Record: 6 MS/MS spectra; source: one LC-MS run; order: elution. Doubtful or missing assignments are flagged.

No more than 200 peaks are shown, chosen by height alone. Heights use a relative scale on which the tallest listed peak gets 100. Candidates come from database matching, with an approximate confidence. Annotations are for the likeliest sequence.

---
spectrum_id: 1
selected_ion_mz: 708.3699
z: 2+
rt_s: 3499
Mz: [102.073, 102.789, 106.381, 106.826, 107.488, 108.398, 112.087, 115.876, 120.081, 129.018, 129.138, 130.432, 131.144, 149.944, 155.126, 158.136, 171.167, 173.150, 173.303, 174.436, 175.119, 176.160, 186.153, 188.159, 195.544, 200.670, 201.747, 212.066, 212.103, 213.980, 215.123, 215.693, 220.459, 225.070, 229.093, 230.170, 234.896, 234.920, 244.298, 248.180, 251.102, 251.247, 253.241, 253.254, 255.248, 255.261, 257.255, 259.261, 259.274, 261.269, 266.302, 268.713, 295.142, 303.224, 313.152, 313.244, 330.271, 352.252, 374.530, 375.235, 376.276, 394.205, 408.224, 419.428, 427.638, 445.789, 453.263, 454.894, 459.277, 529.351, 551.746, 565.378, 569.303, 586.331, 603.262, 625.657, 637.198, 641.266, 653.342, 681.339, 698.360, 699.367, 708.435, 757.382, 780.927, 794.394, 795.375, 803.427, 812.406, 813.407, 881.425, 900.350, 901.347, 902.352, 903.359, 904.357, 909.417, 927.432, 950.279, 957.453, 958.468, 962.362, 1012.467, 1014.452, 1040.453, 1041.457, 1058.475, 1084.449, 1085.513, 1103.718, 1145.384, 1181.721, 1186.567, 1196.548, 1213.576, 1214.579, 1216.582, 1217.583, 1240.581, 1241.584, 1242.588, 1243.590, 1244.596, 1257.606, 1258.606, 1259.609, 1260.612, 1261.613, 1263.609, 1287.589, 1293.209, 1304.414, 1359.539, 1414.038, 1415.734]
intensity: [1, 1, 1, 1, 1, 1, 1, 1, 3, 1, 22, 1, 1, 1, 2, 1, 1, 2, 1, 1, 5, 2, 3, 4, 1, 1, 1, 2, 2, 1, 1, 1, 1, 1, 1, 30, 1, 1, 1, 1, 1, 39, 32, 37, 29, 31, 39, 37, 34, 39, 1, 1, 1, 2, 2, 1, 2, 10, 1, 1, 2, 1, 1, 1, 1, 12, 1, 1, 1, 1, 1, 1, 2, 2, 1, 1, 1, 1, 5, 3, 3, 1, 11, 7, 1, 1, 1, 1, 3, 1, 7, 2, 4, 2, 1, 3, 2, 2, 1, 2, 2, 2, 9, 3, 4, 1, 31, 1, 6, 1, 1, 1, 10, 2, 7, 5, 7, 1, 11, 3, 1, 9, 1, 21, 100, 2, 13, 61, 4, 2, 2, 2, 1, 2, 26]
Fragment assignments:
  376.276 y(1) +K(tmt)
  957.453 y(6)
  1085.513 y(7) +Q
  459.277 b(2) +(tmt)-TQ
  681.339 b(4) +AE(na)
  795.375 b(5) +N
  909.417 b(6) +N
  1040.453 b(7) +M
  303.224 a(1)
  653.342 a(4)
  881.425 a(6)
  1012.467 a(7)
  230.170 whole tag
  129.138 tag reporter
  131.144 tag reporter
  1041.457 b(7) iso1
Matches:
1) (tmt)-TQAENNMK(tmt) with a sodium ion in place of a proton (+21.982 Da); the site is not settled: uncertain

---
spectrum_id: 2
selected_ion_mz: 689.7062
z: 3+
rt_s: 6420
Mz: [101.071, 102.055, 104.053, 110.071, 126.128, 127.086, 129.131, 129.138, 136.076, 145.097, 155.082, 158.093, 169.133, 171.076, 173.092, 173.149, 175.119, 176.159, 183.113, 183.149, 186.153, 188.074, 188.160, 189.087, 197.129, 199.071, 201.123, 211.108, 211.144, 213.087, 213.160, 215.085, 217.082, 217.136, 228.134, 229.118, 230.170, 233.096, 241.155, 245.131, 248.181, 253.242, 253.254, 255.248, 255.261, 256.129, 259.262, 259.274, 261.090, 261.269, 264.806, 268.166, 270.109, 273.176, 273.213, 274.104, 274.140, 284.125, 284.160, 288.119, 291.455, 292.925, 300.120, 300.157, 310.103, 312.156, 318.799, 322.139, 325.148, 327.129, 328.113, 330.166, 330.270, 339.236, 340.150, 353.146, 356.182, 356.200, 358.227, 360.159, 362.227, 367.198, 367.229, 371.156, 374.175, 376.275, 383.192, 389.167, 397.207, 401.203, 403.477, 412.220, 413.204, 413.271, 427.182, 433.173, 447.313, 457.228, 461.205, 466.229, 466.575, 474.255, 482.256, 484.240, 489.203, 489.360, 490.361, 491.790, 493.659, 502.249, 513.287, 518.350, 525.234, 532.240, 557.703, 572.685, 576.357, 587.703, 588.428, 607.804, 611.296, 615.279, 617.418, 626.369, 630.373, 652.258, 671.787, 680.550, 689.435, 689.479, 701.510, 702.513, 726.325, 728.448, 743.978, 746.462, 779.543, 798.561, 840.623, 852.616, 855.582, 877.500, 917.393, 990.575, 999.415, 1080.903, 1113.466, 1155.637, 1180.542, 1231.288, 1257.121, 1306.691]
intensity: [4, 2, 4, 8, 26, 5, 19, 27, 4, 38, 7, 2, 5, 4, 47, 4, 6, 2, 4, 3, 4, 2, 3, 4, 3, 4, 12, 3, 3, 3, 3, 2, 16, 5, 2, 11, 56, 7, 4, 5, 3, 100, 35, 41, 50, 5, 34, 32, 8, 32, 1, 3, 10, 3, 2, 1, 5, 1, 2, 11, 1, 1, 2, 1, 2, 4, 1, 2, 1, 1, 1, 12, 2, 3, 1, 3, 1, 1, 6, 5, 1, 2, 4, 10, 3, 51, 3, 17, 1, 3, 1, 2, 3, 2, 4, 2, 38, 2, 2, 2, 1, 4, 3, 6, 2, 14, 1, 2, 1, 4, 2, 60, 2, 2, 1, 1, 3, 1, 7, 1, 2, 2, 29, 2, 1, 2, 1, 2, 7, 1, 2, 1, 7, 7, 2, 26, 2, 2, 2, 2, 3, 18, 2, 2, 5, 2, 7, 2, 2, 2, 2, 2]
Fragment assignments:
  376.275 y(1) +K(tmt)
  489.360 y(2) +L
  588.428 y(3) +V
  701.510 y(4) +L
  798.561 y(5) +P
  855.582 y(6) +G
  367.229 b(1) +(tmt)-H
  482.256 b(2) +N(deam)
  611.296 b(3) +E
  726.325 b(4) +D
  999.415 b(7) +TGD
  1113.466 b(8) +N
  339.236 a(1)
  102.055 immonium E
  110.071 immonium H
  230.170 whole tag
  126.128 tag reporter
  129.131 tag reporter
  129.138 tag reporter
  490.361 y(2) iso1
  702.513 y(4) iso1
Matches:
1) (tmt)-HN(deam)EDTGDNVGPLVLK(tmt): probable
Mods: a TMT 6/10/11-plex tag on the N-terminus, deamidation on N2 and a TMT 6/10/11-plex tag on K15
Source protein: Iron-binding zinc finger CDGSH type domain-containing protein (MGAL_10B014456, A0A8B6HPM6)
Order not fixed by the main ion series: T5-D7

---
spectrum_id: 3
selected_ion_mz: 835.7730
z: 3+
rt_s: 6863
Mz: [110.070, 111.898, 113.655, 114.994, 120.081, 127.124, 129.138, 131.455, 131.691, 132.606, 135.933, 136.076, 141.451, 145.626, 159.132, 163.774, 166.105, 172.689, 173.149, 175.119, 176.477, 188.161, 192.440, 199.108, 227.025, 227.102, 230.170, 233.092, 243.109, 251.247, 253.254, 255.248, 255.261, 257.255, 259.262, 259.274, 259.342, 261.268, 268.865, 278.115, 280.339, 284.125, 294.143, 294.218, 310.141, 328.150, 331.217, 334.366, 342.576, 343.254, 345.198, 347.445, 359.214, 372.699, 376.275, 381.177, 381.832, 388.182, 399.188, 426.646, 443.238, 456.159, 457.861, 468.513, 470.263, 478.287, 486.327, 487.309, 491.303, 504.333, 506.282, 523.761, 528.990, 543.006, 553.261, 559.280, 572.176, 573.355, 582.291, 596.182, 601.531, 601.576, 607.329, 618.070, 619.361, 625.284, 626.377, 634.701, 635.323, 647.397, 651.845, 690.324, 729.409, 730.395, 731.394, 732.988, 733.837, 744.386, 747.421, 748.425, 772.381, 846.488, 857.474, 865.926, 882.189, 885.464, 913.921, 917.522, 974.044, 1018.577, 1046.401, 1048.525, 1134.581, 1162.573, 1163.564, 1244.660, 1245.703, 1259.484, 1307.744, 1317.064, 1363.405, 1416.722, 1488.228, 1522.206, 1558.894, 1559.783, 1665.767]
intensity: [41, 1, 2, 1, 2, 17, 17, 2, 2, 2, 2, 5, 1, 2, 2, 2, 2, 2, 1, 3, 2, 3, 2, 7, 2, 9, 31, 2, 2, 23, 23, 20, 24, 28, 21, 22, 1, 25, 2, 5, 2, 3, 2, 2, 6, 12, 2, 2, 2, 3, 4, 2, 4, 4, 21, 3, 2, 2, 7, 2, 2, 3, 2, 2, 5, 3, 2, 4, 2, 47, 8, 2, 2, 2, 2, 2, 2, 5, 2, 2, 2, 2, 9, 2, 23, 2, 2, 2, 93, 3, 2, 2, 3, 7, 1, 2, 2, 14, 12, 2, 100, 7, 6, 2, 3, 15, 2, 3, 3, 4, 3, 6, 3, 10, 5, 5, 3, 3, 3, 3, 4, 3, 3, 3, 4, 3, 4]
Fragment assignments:
  376.275 y(1) +K(tmt)
  504.333 y(2) +Q
  619.361 y(3) +N(deam)
  747.421 y(4) +Q
  846.488 y(5) +V
  917.522 y(6) +A
  1018.577 y(7) +T
  1244.660 y(9) +PE
  359.214 b(1) +(tmt)-E
  506.282 b(2) +F
  635.323 b(3) +E
  772.381 b(4) +H
  885.464 b(5) +I
  443.238 b(5)++
  1048.525 b(6) +Y
  1162.573 b(7) +N
  486.327 y(2)-H2O
  487.309 y(2)-NH3
  729.409 y(4)-H2O
  730.395 y(4)-NH3
  331.217 a(1)
  478.287 a(2)
  607.329 a(3)
  744.386 a(4)
  857.474 a(5)
  1134.581 a(7)
  199.108 int PE-CO
  227.102 int PE
  278.115 int YN
  310.141 int PET-H2O
  328.150 int PET
  399.188 int PETA
  110.070 immonium H
  120.081 immonium F
  136.076 immonium Y
  230.170 whole tag
  127.124 tag reporter
  129.138 tag reporter
  731.394 y(4)-NH3 iso1
  748.425 y(4) iso1
Matches:
1) (tmt)-EFEHIYNVPETAVQN(deam)QK(tmt): secure
Mods: a TMT 6/10/11-plex tag on the N-terminus, deamidation on N15 and a TMT 6/10/11-plex tag on K17
Source protein: Uncharacterized protein (MGAL_10B019598, A0A8B6FN32)
Order not fixed by the main ion series: P9-E10

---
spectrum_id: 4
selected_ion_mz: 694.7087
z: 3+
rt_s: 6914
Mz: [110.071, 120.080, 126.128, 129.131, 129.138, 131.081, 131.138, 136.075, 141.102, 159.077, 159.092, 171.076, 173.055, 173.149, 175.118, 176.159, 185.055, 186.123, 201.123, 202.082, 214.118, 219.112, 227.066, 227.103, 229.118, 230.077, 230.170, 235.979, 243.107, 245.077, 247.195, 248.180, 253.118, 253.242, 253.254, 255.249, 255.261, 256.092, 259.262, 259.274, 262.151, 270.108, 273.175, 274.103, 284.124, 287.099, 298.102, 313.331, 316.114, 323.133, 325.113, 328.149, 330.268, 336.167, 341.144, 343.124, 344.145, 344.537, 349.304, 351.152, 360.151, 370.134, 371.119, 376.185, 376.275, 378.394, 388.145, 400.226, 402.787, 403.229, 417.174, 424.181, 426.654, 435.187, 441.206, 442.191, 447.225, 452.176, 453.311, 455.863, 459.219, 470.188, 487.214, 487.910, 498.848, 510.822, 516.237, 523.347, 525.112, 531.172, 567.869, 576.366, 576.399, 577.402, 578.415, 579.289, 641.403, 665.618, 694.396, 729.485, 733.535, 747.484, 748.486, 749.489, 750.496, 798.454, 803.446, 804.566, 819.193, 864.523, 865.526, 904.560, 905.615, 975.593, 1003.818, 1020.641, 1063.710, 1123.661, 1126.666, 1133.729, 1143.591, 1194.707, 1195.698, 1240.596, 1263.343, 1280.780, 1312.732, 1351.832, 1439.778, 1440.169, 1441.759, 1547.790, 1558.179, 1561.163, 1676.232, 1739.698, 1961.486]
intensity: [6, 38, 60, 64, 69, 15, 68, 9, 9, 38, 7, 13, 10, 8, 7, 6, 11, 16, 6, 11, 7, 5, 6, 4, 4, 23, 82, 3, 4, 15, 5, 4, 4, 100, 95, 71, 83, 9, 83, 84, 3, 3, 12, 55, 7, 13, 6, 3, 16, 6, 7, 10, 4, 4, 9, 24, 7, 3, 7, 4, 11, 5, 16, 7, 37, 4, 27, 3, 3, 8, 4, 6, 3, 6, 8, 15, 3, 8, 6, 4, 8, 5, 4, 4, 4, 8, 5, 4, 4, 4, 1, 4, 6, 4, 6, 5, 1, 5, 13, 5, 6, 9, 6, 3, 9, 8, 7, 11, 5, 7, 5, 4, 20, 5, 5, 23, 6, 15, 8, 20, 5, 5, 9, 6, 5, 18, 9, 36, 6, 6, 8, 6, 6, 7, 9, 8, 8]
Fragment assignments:
  376.275 y(1) +K(tmt)
  733.535 y(2) +K(tmt)
  804.566 y(3) +A
  402.787 y(3)++
  905.615 y(4) +T
  453.311 y(4)++
  1020.641 y(5) +D
  510.822 y(5)++
  1133.729 y(6) +L
  1280.780 y(7) +F
  1351.832 y(8) +A
  798.454 y(10)++ +ED
  159.077 b(2) +TG
  274.103 b(3) +D
  388.145 b(4) +N
  487.214 b(5) +V
  256.092 b(3)-H2O
  370.134 b(4)-H2O
  371.119 b(4)-NH3
  470.188 b(5)-NH3
  360.151 a(4)
  459.219 a(5)
  287.099 int GDN
  298.102 int EDA-H2O
  316.114 int EDA
  344.145 int VED
  376.185 int FLD
  447.225 int DAFL
  120.080 immonium F
  230.170 whole tag
  126.128 tag reporter
  129.131 tag reporter
  129.138 tag reporter
  131.138 tag reporter
Matches:
1) TGDNVEDAFLDTAK(tmt)K(tmt): secure
Mods: a TMT 6/10/11-plex tag on K14 and a TMT 6/10/11-plex tag on K15
Source protein: Ras-related protein Rab-14 (MGAL_10B031059, A0A8B6CUP7)
Order not fixed by the main ion series: T1-G2, E6-D7

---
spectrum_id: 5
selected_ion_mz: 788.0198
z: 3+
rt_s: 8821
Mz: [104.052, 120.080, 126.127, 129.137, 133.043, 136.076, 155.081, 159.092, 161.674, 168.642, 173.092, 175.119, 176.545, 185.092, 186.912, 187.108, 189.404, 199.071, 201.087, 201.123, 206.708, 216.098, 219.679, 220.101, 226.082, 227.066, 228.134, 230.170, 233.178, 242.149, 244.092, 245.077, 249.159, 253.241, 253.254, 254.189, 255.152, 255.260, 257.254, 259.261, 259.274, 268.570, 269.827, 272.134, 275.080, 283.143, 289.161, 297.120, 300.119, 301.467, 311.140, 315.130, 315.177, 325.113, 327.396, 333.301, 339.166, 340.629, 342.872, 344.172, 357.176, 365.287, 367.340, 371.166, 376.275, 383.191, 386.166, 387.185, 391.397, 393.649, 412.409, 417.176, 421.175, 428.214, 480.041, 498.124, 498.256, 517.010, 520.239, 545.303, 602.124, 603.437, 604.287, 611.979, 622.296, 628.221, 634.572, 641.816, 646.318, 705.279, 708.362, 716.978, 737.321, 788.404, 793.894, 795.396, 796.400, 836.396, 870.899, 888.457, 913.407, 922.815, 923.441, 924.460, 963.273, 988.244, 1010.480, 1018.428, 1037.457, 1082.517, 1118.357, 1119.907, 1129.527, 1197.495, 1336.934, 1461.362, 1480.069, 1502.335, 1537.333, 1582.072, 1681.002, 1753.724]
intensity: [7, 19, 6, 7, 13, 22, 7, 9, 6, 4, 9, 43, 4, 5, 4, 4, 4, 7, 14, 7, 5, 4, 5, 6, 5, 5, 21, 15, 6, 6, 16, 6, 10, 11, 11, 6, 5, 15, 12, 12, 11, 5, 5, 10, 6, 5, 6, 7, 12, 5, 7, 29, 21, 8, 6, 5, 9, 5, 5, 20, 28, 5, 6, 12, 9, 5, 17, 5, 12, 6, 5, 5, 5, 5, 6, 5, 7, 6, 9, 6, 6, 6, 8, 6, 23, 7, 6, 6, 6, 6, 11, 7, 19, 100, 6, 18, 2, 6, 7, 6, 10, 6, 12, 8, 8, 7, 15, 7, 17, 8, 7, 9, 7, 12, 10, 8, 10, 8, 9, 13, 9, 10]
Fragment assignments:
  175.119 y(1) +R
  289.161 y(2) +N
  622.296 y(5) +TTM
  737.321 y(6) +D
  836.396 y(7) +V
  1037.457 y(9) +NS
  1197.495 y(10) +C(cam)
  201.087 b(2) +AE
  315.130 b(3) +N
  386.166 b(4) +A
  272.134 y(2)-NH3
  604.287 y(5)-H2O
  297.120 b(3)-H2O
  173.092 a(2)
  357.176 int LQD
  520.239 int YLQD
  104.052 immonium M
  120.080 immonium F
  133.043 immonium C(cam)
  136.076 immonium Y
  126.127 tag reporter
  129.137 tag reporter
Matches:
1) AENAFYLQDIC(cam)NSVDTTMNR: secure
Mods: carbamidomethylation on C11
Source protein: VWFD domain-containing protein (MGAL_10B092382A, A0A8B6HNF8)
Order not fixed by the main ion series: A1-E2, F5-I10, N12-S13, T16-M18

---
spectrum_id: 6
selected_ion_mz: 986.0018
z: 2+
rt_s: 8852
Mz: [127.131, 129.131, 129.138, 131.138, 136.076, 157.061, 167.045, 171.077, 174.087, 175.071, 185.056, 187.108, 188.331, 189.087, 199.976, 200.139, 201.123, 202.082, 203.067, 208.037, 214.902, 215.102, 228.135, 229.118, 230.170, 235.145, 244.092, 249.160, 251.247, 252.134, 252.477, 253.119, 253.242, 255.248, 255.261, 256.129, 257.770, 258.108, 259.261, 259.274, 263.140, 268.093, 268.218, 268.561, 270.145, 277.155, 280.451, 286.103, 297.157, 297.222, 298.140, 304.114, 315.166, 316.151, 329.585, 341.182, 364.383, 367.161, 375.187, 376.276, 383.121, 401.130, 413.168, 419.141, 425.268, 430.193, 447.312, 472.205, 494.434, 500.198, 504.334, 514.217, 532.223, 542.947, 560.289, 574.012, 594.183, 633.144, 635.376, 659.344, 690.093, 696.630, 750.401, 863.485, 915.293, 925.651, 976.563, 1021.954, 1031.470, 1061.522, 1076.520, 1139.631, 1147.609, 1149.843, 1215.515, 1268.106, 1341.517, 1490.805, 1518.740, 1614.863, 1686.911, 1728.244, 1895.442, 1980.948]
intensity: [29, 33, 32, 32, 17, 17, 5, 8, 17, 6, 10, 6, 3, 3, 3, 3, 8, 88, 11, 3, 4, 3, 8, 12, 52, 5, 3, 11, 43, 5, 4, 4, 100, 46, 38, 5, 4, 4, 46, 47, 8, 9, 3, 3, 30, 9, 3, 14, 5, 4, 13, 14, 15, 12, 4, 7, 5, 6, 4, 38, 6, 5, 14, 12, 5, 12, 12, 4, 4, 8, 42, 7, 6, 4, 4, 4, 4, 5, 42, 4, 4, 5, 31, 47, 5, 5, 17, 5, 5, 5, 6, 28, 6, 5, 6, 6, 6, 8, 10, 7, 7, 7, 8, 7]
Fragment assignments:
  376.276 y(1) +K(tmt)
  447.312 y(2) +A
  504.334 y(3) +G
  635.376 y(4) +M
  750.401 y(5) +D
  863.485 y(6) +L
  976.563 y(7) +I
  1139.631 y(8) +Y
  202.082 b(2) +SN
  315.166 b(3) +L
  430.193 b(4) +D
  185.056 b(2)-NH3
  297.157 b(3)-H2O
  298.140 b(3)-NH3
  413.168 b(4)-NH3
  500.198 b(5)-NH3
  174.087 a(2)
  286.103 int DST-H2O
  304.114 int DST
  316.151 int LDS
  419.141 int DSTD
  136.076 immonium Y
  230.170 whole tag
  127.131 tag reporter
  129.131 tag reporter
  129.138 tag reporter
  131.138 tag reporter
Matches:
1) SNLDSTDVYILDMGAK(tmt): secure
Mods: a TMT 6/10/11-plex tag on K16
Source protein: Actin-modulator (MGAL_10B052904, A0A8B6HHG6)
Order not fixed by the main ion series: S1-N2, S5-V8

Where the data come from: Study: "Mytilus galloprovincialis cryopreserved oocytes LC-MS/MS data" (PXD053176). The sample originates from Mytilus galloprovincialis. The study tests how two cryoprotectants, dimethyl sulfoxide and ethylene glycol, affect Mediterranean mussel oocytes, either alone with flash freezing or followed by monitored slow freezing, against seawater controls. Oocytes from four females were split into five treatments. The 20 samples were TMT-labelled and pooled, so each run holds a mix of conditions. Protein extraction, acetone precipitation, TCEP reduction, iodoacetamide alkylation, trypsin digestion, TMT10plex labelling, multiplexing and pre-fractionation into 8 fractions; LC-ESI-MS/MS on an LTQ Orbitrap Elite. The sample: material: oocytes; multiplexed conditions: seawater control, DMSO 1.5 M, ethylene glycol 1.5 M, each cryoprotectant with flash freezing or monitored slow freezing; fraction: 3. The proteins had been digested by trypsin. Source instrument: LTQ Orbitrap Elite.